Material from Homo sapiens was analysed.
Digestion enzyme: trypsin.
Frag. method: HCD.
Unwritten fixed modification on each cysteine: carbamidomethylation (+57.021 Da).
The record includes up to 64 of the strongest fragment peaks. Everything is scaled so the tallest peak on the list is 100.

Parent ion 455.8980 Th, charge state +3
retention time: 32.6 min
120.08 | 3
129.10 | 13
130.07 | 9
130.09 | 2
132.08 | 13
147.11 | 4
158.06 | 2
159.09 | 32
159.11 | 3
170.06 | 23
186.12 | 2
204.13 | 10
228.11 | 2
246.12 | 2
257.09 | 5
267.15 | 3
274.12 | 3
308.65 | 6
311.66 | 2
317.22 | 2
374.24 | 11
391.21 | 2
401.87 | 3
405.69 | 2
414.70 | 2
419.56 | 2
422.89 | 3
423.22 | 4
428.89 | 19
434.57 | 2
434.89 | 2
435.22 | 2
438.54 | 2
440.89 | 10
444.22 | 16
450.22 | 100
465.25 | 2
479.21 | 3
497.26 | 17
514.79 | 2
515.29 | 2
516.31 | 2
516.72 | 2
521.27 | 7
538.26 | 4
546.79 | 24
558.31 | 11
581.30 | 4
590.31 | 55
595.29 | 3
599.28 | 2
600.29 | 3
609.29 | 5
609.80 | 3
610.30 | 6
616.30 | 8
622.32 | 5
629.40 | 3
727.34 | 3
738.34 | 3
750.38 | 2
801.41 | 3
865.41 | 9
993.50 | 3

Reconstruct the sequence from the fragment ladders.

The neutral mass calculated from the precursor m/z 455.8980 and charge 3+ is 1364.672 Da.

Here is the y series, read from the C-terminus and starting from water plus a proton (19.018):
y1 147.11: +128.09 = K
y2 204.13: +57.02 = G
y3 317.22: +113.09 = L/I
y4 374.24: +57.02 = G
y5 521.27: +147.03 = M(+15.99)
y6 622.32: +101.05 = T
y7 750.38: +128.06 = Q
y8 865.41: +115.03 = D
y9 993.50: +128.09 = K
The gap from the last y ion to the whole peptide (MH+) is 372.18, which corresponds to a gap that this step does not resolve

Starting from a proton (1.007), the b series reads from the N-terminus:
b2 274.12: +273.11 = a gap that could be C(+57.02) + L/I, or S + W
b? 616.30: +342.18 = a gap that could be R + W

The complement of y 993.50 lies 99.07 from b 274.12: V

These singly charged ions give only part of the sequence: <gap 273.11>VKDQTM[+15.9949]GLGK. Read L as L or I.

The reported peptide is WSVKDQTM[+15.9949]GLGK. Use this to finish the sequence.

WS weighs 273.111, for the gap of 273.11.
Calculated mass 1364.676 Da; observed 1364.672 Da.

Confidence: 99%
Annotation: 147.11 y1; 204.13 y2; 317.22 y3; 159.11 y3++; 374.24 y4; 521.27 y5; 622.32 y6; 311.66 y6++; 750.38 y7; 865.41 y8; 993.50 y9; 497.26 y9++; 546.79 y10++; 590.31 y11++; 274.12 b2; 616.30 b5; 308.65 b5++; 129.10 y1-H2O; 130.09 y1-NH3; 186.12 y2-H2O; 801.41 y8-CH4SO; 465.25 y9-CH4SO++; 514.79 y10-CH4SO++; 558.31 y11-CH4SO++; 581.30 y11-H2O++; 599.28 b5-NH3; 727.34 b6-NH3; 414.70 b7-NH3++; 516.72 b9-NH3++; 246.12 a2; 434.57 prec-CH4SO+++; 450.22 prec-NH3+++; 159.09 immonium W